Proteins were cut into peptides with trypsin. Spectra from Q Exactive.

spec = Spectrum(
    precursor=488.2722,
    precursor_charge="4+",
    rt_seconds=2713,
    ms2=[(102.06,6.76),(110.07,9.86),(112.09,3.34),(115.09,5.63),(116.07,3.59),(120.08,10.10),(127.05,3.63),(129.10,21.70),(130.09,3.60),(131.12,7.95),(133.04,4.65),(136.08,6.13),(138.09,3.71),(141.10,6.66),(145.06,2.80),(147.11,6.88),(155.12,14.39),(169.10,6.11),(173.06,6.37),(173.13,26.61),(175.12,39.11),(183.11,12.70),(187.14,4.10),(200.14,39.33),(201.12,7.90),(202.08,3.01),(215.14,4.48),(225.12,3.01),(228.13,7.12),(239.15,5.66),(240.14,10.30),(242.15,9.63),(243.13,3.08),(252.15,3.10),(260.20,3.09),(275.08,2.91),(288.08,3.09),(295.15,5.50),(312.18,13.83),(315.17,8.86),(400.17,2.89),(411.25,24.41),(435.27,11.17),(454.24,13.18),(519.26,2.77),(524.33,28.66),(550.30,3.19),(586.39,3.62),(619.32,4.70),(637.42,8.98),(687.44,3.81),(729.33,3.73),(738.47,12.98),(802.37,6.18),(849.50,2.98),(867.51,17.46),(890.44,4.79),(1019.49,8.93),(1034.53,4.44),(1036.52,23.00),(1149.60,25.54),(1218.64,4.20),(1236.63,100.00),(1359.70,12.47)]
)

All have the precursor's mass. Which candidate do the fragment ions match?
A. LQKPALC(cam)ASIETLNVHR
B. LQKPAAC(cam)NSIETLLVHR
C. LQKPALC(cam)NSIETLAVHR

Final answer: B, LQKPAAC(cam)NSIETLLVHR.

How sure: 0.99
Explained peaks: y1 at 175.12, y4 at 524.33, y3 at 411.25, y7 at 867.51, y2 at 312.18, y6 at 738.47, internal PAA at 240.14, immonium H at 110.07, b2 at 242.15, y5 at 637.42, immonium E at 102.06, y2-17 at 295.15, immonium C(cam) at 133.04, immonium R-17 at 112.09, b2-17 at 225.12, y7-18 at 849.50, internal PAAC(cam) at 400.17
Apparently also in the isolation window: NLSIENSRDFLR (3+), giving b2 at 228.13, b3 at 315.17, y3 at 435.27, y4 at 550.30, y8 at 1036.52, y9 at 1149.60, y10 at 1236.63